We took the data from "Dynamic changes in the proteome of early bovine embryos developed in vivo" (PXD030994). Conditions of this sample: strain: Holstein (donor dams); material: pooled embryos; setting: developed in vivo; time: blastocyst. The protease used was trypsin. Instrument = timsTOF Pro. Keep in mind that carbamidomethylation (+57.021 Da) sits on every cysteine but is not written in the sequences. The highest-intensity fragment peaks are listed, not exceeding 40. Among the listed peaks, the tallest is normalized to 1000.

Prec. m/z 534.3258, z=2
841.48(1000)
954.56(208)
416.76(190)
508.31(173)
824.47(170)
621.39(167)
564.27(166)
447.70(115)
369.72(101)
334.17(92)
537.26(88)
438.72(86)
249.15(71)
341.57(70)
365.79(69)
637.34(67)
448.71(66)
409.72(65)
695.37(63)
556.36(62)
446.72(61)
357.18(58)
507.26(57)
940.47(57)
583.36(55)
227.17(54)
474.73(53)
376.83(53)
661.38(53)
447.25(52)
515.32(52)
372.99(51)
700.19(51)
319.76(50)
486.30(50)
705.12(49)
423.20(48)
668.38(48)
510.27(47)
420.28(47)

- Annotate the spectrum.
  227.17 is b2, 334.17 is int IGY, 447.25 is b4, 508.31 is y4, 621.39 is y5, 824.47 is y7-NH3, 841.48 is y7, 954.56 is y8

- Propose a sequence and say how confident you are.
  * IIGYLFTLK: 0.99

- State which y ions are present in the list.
  y4, y5, y7 and y8.

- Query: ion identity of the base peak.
  The annotation at m/z 841.48 is y7, which stands for the last 7 residues (GYLFTLK), charge 1+.